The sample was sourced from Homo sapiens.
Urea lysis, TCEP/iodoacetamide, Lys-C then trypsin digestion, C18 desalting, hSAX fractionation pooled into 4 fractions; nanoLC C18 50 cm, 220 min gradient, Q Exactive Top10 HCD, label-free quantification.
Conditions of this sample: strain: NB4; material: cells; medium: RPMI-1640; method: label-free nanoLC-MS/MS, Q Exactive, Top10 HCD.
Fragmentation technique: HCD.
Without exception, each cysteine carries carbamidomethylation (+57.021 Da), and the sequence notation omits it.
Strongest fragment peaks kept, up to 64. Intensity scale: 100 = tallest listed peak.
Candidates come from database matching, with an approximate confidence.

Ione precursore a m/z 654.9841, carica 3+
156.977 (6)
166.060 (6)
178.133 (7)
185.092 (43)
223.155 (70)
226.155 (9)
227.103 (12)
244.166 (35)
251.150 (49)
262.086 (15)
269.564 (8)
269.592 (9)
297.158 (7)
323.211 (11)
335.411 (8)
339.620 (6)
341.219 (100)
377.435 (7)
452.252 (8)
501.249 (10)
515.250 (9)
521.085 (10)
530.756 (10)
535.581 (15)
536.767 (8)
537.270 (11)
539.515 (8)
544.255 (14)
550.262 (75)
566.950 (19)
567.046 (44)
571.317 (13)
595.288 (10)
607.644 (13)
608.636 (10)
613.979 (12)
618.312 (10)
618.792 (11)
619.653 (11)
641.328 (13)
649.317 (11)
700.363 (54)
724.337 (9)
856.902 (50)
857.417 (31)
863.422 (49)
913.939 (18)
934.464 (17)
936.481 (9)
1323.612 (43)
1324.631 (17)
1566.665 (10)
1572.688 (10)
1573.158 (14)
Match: HITCKPEYAYGSAGSPPK [very likely]
Modifications: only the fixed ones; Explained intensity: 51%; Organism: Homo sapiens; Residues the ladder does not order: H1-I2, T3-K5, P6-Y8, G11-S15, P17-K18
What each peak is:
- y2, 244.166
- y3, 341.219
- y8, 700.363
- y9, 863.422
- y10, 934.464
- y13, 1323.612
- y16++, 856.902
- b2, 251.150
- b8++, 515.250
- y2-H2O, 226.155
- a2, 223.155
- internal SP, 185.092
- internal PE, 227.103
- internal TC, 262.086